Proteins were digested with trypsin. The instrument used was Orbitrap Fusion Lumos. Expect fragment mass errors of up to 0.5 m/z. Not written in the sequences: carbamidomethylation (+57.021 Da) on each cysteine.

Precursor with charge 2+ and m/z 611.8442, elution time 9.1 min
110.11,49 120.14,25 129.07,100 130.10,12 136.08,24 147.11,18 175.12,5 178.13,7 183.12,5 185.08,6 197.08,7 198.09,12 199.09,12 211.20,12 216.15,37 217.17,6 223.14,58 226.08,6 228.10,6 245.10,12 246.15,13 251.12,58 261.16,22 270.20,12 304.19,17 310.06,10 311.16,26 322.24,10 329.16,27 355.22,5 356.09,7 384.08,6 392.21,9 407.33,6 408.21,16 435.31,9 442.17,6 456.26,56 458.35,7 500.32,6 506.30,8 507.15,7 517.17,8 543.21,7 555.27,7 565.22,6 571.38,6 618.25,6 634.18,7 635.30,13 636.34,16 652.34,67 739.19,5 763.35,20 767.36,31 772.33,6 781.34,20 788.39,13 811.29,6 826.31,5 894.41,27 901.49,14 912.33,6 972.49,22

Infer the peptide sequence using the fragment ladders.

The precursor at m/z 611.8442, charge 2+, has a neutral mass of 1221.674 Da.

Reading from the C-terminal end, the y series starts at water plus a proton (19.018):
y1 147.11: +128.09 = K/Q
y2 261.16: +114.05 = N
y3 408.21: +147.05 = F
y4 555.27: +147.06 = F
y5 652.34: +97.07 = P
y6 781.34: +129.00 = E
y7 894.41: +113.07 = L/I
Subtracting the last y ion from MH+: 328.27 = a gap that this step does not resolve

Reading the b ions from the N-terminus, with a proton (1.007) as the start:
b2 216.15: +215.14 = a gap, perhaps K/Q + S, or N + T
b3 329.16: +113.01 = L/I
b4 442.17: +113.01 = L/I
b5 571.38: +129.21 = E

Together the steps give (215.14 Da)LLEPFFN(K/Q), with each open stretch written as its mass. L stands for leucine or isoleucine, which have the same mass.

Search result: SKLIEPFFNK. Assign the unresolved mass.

215.14: SK, 215.127 by calculation
Peptide mass: 1221.676 Da (calculated).

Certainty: very strong
Fragment matches: {"y1-H2O": 129.07, "y5": 652.34, "b2": 216.15, "b3": 329.16, "y7": 894.41, "b3-H2O": 311.16, "imm(F)": 120.14, "y2": 261.16, "y6-H2O": 763.35, "y6": 781.34, "y1": 147.11, "y3": 408.21, "y5-NH3": 635.30, "b2-NH3": 199.09, "b2-H2O": 198.09, "y4": 555.27, "b4": 442.17, "b5": 571.38}